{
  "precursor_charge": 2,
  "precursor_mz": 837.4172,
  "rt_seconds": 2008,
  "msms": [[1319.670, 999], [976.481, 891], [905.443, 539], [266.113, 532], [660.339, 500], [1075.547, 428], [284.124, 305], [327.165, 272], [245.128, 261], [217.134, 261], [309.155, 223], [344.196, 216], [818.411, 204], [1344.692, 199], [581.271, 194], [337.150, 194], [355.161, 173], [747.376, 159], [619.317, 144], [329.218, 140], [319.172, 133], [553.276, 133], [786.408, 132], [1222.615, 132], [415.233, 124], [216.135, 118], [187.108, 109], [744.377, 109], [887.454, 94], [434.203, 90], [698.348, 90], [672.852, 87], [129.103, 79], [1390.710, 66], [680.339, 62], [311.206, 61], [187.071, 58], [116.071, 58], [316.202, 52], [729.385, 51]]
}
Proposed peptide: EGPAPFVASAQSNVSGR
Confidence in the match: very strong
Runners-up: none
Modified residues: none
Chemical formula: C71H112N22O25
Matched intensity: 84%
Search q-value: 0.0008
Organism: Psylliodes chrysocephalus
Precursor neutral mass: 1672.820 Da
Residues the ladder does not order: E1-G2, S12-V14, S15-R17
Explained peaks:
b2 187.071
internal VS 187.108
internal PF-CO 217.134
internal PF 245.128
b3-H2O 266.113
b3 284.124
y3 319.172
a4 327.165
b4-H2O 337.150
internal PFV 344.196
b4 355.161
internal APFV 415.233
b5-H2O 434.203
b6-H2O 581.271
y6 619.317
y13 2+ 660.339
b7-H2O 680.339
b7 698.348
y15 2+ 744.377
y7 747.376
y8 818.411
y9 905.443
y10 976.481
y11 1075.547
y12 1222.615
y13 1319.670
y14 1390.710

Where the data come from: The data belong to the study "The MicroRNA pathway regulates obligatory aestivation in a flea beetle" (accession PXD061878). Organism: Psylliodes chrysocephalus. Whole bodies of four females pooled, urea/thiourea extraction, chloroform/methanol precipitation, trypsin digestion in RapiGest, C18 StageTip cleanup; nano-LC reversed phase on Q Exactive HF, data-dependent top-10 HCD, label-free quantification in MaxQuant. Recorded for this sample: material: whole body, adult females (pool of 4). Enzyme: trypsin. Precursors were fragmented using HCD.